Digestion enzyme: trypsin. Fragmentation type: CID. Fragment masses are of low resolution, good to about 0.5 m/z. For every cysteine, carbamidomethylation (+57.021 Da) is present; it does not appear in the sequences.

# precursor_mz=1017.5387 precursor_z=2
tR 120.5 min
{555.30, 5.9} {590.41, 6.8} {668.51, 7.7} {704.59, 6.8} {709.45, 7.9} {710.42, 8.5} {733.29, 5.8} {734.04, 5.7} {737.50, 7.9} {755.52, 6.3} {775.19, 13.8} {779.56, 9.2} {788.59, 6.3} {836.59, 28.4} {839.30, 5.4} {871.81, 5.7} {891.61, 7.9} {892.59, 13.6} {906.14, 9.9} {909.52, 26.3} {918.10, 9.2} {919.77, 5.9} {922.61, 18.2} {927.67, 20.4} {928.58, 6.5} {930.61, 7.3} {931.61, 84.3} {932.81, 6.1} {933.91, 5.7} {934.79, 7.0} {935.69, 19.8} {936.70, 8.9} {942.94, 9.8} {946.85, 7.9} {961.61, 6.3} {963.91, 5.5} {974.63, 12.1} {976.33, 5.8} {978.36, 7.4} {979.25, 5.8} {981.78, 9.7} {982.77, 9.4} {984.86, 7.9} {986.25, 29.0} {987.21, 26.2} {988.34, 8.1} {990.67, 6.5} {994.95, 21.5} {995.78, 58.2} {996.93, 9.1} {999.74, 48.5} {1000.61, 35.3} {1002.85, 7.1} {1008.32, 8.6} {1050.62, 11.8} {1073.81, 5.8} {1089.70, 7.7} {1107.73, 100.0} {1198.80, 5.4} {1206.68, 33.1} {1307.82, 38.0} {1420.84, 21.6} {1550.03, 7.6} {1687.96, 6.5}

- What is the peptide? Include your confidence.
  1. ATPTNELTVGDVGFLTASIK, probability 99%

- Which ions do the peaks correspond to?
  709.45 (b7-H2O), 710.42 (b7-NH3), 779.56 (y7), 836.59 (y8), 909.52 (b9-H2O), 922.61 (y18-H2O(2+)), 927.67 (b9), 928.58 (b9 iso1), 931.61 (y18(2+)), 935.69 (y9), 936.70 (y9 iso1), 1050.62 (y10), 1089.70 (y11-H2O), 1107.73 (y11), 1198.80 (b12), 1206.68 (y12), 1307.82 (y13), 1420.84 (y14), 1550.03 (y15), 1687.96 (b17)

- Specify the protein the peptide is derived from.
  Elongation factor 4 (lepA, P37949), residues 254 to 273.

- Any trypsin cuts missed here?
  No.